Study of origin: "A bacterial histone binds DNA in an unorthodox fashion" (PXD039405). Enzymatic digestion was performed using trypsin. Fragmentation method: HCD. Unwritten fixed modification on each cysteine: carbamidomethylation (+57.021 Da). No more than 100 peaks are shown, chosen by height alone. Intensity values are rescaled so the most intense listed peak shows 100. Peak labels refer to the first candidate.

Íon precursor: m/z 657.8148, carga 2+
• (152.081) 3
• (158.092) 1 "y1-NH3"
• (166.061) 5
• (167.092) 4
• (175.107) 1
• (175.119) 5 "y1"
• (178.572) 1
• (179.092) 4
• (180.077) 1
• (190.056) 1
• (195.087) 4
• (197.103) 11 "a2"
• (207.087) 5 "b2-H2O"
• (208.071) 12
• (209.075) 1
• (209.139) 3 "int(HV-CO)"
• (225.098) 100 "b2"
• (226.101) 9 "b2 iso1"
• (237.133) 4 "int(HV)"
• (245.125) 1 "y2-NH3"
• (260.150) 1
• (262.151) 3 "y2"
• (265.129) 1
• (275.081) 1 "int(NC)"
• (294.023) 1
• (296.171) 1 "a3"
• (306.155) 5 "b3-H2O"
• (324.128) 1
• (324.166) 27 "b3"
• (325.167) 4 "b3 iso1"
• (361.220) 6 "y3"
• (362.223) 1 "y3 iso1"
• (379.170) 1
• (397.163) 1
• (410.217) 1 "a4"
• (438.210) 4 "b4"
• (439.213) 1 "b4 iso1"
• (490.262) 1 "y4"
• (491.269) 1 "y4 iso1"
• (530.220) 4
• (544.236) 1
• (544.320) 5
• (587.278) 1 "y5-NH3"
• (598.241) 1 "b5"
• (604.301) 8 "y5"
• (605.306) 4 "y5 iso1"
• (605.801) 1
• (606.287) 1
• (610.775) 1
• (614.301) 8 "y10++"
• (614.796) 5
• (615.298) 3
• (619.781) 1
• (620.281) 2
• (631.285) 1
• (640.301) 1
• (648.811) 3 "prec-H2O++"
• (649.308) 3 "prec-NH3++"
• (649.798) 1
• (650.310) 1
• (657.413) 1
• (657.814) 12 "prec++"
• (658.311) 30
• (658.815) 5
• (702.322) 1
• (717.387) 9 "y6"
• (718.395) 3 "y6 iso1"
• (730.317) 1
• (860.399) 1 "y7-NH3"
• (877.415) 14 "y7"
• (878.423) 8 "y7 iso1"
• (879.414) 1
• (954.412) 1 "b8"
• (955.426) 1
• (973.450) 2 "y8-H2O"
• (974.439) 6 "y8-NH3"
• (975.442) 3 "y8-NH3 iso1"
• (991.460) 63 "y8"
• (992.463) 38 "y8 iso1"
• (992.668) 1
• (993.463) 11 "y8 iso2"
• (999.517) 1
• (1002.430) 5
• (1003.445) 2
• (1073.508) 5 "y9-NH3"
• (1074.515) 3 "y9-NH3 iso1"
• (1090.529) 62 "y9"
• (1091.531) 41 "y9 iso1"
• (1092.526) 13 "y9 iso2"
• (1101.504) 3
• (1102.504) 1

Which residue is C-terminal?
Arginine, i.e. R.

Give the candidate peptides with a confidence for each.
SHVNCLNEVSR, probability 0.99

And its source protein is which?
N-acetyltransferase domain-containing protein (Bd2465, Q6MKD4, Bdellovibrio bacteriovorus), residues 209 to 219.

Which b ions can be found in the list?
b2, b3, b4, b5 and b8.

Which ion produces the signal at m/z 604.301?
At m/z 604.301 the ion is y5, which denotes the last 5 residues (NEVSR), charge 1+.

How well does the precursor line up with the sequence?
We calculate m/z 657.8146, so the error is +0.3 ppm.